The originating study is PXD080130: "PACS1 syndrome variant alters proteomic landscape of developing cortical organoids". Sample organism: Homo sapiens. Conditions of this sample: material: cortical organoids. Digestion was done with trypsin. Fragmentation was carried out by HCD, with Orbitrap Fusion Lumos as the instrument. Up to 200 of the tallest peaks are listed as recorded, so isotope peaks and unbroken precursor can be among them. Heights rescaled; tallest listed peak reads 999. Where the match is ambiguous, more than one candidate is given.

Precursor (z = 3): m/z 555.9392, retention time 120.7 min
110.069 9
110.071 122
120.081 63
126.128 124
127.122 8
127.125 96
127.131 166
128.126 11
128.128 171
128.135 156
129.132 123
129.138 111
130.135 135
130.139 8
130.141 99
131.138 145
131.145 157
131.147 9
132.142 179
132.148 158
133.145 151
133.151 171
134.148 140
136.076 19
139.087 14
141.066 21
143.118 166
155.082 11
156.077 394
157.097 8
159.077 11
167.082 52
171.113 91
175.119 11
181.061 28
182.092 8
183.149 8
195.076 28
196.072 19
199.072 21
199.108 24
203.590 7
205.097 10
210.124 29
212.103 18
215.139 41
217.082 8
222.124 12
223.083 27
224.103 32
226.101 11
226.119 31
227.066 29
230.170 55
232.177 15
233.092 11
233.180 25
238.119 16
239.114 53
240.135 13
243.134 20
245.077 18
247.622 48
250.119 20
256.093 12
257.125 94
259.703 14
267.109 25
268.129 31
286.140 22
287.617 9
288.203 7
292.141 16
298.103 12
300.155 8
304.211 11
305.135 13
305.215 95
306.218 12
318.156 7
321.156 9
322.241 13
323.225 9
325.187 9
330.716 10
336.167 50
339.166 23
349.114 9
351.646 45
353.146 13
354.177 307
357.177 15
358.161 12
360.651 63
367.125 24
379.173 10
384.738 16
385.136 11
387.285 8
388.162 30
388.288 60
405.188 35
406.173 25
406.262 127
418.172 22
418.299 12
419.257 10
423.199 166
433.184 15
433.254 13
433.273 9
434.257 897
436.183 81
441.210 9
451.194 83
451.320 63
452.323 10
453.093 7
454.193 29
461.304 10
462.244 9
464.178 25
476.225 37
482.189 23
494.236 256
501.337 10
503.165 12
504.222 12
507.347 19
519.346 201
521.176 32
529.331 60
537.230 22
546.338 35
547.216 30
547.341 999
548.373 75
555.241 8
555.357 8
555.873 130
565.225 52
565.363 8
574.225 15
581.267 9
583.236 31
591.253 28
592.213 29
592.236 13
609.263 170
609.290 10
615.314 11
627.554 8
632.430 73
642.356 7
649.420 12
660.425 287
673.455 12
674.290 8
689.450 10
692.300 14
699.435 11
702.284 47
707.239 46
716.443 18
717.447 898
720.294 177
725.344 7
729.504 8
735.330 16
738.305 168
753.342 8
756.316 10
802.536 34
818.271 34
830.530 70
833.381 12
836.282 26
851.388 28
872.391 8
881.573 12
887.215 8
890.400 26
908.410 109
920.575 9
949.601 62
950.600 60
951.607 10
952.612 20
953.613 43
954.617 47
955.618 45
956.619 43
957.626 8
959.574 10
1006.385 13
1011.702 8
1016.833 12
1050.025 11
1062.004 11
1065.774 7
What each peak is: 156.08 y1 +H, 257.13 y2 +T, 354.18 y3 +P, 521.18 y4 +S(+79.97), 592.21 y5 +A, 707.24 y6 +D, 836.28 y7 +E, 1006.39 y9 +GL, 434.26 b1 +(+304.21)-E, 547.34 b2 +L, 660.43 b3 +L, 717.45 b4 +G, 830.53 b5 +L, 959.57 b6 +E, 239.11 y2-H2O, 336.17 y3-H2O, 423.20 y4-H3PO4, 503.17 y4-H2O, 212.10 y4-H3PO4++, 494.24 y5-H3PO4, 247.62 y5-H3PO4++, 609.26 y6-H3PO4, 305.14 y6-H3PO4++, 738.31 y7-H3PO4, 818.27 y7-H2O, 851.39 y8-H3PO4, 908.41 y9-H3PO4, 529.33 b2-H2O, 699.44 b4-H2O, 406.26 a1, 519.35 a2, 632.43 a3, 689.45 a4, 802.54 a5, 143.12 int. LG-CO, 171.11 int. LG, 199.11 int. PT, 215.14 int. LE-CO, 217.08 int. ED-CO, 227.07 int. ED-H2O, 243.13 int. LE, 245.08 int. ED, 300.16 int. GLE, 358.16 int. LED, 110.07 Imm-H, 305.22 cleaved tag, 126.13 tag reporter, 127.12 tag reporter, 127.13 tag reporter, 127.13 tag reporter, 128.13 tag reporter, 128.13 tag reporter, 128.14 tag reporter, 129.13 tag reporter, 129.14 tag reporter, 130.14 tag reporter, 130.14 tag reporter, 130.14 tag reporter, 131.14 tag reporter, 131.15 tag reporter, 131.15 tag reporter, 132.14 tag reporter, 132.15 tag reporter, 133.15 tag reporter, 133.15 tag reporter, 134.15 tag reporter, 306.22 cleaved tag M+1
Best hit: (+304.21)-ELLGLEDAS(+79.97)PTH
Posterior probability: 0.99
Chemical formula: C63[13C]7H114N15[15N]2O27P | Share of listed intensity explained: 74% | Backbone bonds with an ion: 11 of 11 | Taxon: Homo sapiens | Measured neutral mass: 1664.796 Da